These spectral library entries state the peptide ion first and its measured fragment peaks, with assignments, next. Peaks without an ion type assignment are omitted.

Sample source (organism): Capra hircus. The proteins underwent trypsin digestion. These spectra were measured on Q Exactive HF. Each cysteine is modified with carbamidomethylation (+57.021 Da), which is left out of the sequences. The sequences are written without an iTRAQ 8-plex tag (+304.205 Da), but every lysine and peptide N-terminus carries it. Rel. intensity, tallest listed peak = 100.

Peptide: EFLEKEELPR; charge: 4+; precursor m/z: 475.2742
102.06	43 immonium E
112.09	4 immonium R-NH3
136.59	2 y2++
158.09	5 y1-NH3
175.12	19 y1
215.14	5 internal LE-CO
231.10	2 internal EE-CO
233.17	8 internal FL-CO
241.08	2 internal EE-H2O
243.13	4 internal LE
255.15	27 y2-NH3
259.09	5 internal EE
261.16	2 internal FL
272.17	26 y2
305.21	13 cleaved tag
368.23	3 y3-NH3
385.26	22 y3
406.26	7 a1
434.25	100 b1
496.29	5 y4-H2O
514.30	23 y4
538.32	21 y6++
544.34	2 internal EK-H2O
553.33	24 a2
562.35	7 internal EK
563.32	3 b2-H2O
581.32	61 b2
593.84	9 y7-H2O++
602.84	16 y7++
625.33	8 y5-H2O
626.32	2 y5-NH3
643.34	26 y5
659.39	4 y8++
666.41	5 a3
691.39	5 internal EKE
694.40	11 b3
823.45	2 b4
Posterior probability: 99%

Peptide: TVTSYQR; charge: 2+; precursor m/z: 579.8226
101.07	22 immonium Q
136.08	51 immonium Y
158.09	29 y1-NH3
175.12	100 y1
286.15	34 y2-NH3
406.26	34 b1
477.34	15 a2
505.33	18 b2
553.27	21 y4
570.82	26 precursor-H2O++
606.37	16 b3
654.32	54 y5
675.39	19 b4-H2O
693.40	22 b4
753.38	31 y6
Posterior probability: 95%

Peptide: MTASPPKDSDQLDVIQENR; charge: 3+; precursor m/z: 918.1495
175.12	33 y1
272.13	23 y2-NH3
289.16	47 y2
305.21	27 cleaved tag
408.25	18 a1
436.25	95 b1
537.29	21 b2
546.26	41 y4
608.33	50 b3
659.34	45 y5
667.37	19 a4
677.36	52 b4-H2O
695.36	41 b4
758.42	100 y6
873.44	51 y7
1029.53	25 y15++
1114.60	52 y9
1316.65	46 y11
Posterior probability: 99%